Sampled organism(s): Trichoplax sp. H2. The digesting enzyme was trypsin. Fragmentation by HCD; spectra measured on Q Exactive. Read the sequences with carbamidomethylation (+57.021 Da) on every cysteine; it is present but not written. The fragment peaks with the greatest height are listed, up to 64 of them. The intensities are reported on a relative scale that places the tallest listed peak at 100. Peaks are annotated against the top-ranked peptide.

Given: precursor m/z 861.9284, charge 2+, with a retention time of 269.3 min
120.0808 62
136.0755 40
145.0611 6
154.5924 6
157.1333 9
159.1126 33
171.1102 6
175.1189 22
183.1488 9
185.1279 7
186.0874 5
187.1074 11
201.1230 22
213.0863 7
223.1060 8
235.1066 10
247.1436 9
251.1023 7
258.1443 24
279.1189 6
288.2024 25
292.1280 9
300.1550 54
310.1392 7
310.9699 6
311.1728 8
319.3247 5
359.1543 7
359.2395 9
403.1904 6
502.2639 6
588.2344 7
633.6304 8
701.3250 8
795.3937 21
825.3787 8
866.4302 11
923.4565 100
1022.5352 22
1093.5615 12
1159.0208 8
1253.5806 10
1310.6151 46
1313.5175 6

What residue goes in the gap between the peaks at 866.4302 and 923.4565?
Gap 57.0263: glycine (G), residue mass 57.0215.

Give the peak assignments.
{"175.12": "y1 +R", "359.24": "y3 +LA", "795.39": "y7", "866.43": "y8 +A", "923.46": "y9 +G", "1093.56": "y11 +AV", "1253.58": "y12 +C", "1310.62": "y13 +G", "185.13": "b2 +AL", "300.16": "b3 +D", "701.33": "b7", "157.13": "a2", "235.11": "int. SF", "120.08": "F immonium"}

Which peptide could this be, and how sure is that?
ALDIGCAVGASSFDLAR
ID confidence: 99%

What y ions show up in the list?
y1, y3, y7, y8, y9, y11, y12 and y13.

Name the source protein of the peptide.
Methyltransferase type 11 domain-containing protein (TRIADDRAFT_57054, B3S0H9, Trichoplax adhaerens), residues 101 to 117.

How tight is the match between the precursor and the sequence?
The calculated m/z equals 861.9276; accordingly, the error equals +0.9 ppm.